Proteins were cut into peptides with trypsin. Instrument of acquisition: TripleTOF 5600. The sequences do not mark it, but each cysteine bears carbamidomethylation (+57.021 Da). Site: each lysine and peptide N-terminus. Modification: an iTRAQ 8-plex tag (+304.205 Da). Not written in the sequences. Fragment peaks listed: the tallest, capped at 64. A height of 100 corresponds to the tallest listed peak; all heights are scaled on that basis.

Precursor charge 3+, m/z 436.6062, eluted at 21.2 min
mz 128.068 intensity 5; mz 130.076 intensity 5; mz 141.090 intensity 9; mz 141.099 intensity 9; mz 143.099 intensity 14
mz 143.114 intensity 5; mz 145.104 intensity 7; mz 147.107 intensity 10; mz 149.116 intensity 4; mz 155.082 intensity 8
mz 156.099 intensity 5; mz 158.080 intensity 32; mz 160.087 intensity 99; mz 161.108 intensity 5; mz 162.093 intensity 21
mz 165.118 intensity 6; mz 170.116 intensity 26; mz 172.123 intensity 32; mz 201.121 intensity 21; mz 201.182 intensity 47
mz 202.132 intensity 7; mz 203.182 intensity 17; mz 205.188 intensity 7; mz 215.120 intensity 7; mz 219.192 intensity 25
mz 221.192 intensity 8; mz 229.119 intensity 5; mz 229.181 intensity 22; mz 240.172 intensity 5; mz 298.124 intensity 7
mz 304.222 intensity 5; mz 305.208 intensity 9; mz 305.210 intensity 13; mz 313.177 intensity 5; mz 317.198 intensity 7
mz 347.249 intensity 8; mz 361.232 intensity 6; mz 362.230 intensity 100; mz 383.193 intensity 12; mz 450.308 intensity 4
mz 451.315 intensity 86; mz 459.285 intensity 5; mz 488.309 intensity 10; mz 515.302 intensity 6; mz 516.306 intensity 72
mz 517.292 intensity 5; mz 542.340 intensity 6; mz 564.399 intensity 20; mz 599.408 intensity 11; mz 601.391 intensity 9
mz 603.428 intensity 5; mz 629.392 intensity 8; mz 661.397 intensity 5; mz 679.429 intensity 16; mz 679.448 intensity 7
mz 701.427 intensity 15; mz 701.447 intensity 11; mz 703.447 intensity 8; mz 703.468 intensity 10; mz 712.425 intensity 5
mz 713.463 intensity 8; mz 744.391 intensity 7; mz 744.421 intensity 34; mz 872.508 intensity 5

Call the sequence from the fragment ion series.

Precursor record: m/z 436.6062 | charge 3+ | neutral mass 1306.797 Da.

y series | from C-terminus | start H2O + H+ (19.018):
y1 451.315: +432.297 = K(+304.21)
y2 564.399: +113.084 = L/I
y3 679.429: +115.030 = D
From the last y ion up to MH+: 628.38 = an unread stretch

b series, N-terminal residue first, counted from a proton (1.007):
b1 362.230: +361.223 = G with the terminal +304.21
b2 459.285: +97.055 = P
b3 516.306: +57.021 = G
b4 629.392: +113.086 = L/I
b5 744.421: +115.029 = D
Step from the final b ion to the whole peptide (MH+ - H2O): 545.37 = possibly K(+304.21) + L/I (order not shown)

The matched peptide reads GPGIDIK and has a calculated mass of 1306.807 Da. The mass differences alone cannot distinguish L from I.

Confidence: 0.99
Marked peaks:
y1: 451.315
y2: 564.399
y3: 679.429
b1: 362.230
b2: 459.285
b3: 516.306
b4: 629.392
b5: 744.421
a3: 488.309
a4: 601.391
int(PGID): 383.193
cleaved tag: 305.210